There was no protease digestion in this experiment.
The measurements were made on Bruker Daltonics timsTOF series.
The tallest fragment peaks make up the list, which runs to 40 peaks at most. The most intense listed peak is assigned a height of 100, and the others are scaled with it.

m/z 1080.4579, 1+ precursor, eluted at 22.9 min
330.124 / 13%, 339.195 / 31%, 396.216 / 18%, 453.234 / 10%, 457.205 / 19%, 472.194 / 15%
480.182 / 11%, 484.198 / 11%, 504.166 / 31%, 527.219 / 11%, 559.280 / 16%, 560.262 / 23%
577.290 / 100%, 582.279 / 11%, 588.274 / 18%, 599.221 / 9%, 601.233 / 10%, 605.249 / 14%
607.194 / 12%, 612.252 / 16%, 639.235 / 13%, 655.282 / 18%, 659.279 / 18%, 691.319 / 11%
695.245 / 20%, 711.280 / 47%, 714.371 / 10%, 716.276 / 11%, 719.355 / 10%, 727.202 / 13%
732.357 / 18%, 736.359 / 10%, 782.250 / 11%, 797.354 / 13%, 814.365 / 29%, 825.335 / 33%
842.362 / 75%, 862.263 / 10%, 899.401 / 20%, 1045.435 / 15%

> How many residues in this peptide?
It contains 9 residues.

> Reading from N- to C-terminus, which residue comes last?
The residue is tyrosine (Y).

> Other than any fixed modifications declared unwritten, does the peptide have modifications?
Negative.

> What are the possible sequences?
EEMNPQLGY
Match confidence: 99%
Competing matches: nothing close

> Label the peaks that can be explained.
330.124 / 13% ?, 339.195 / 31% int. PQL, 396.216 / 18% int. PQLG, 453.234 / 10% int. NPQL, 457.205 / 19% ?, 472.194 / 15% ?
480.182 / 11% ?, 484.198 / 11% ?, 504.166 / 31% b4, 527.219 / 11% ?, 559.280 / 16% ?, 560.262 / 23% y5-NH3
577.290 / 100% y5, 582.279 / 11% ?, 588.274 / 18% ?, 599.221 / 9% ?, 601.233 / 10% b5, 605.249 / 14% ?
607.194 / 12% ?, 612.252 / 16% ?, 639.235 / 13% ?, 655.282 / 18% ?, 659.279 / 18% ?, 691.319 / 11% y6
695.245 / 20% ?, 711.280 / 47% b6-H2O, 714.371 / 10% ?, 716.276 / 11% ?, 719.355 / 10% ?, 727.202 / 13% ?
732.357 / 18% ?, 736.359 / 10% ?, 782.250 / 11% ?, 797.354 / 13% ?, 814.365 / 29% a7, 825.335 / 33% b7-NH3
842.362 / 75% b7, 862.263 / 10% ?, 899.401 / 20% b8, 1045.435 / 15% ?

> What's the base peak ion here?
m/z 577.290 represents y5, namely the last 5 residues (PQLGY), charge 1+.

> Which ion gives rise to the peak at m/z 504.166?
For m/z 504.166, the assignment is b4: the first 4 residues (EEMN), charge 1+.

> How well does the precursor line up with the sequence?
The error is -8.1 ppm relative to the theoretical m/z of 1080.4666.

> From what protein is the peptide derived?
E3 ubiquitin-protein ligase UBR3 (UBR3, Q6ZT12), residues 1514 to 1522.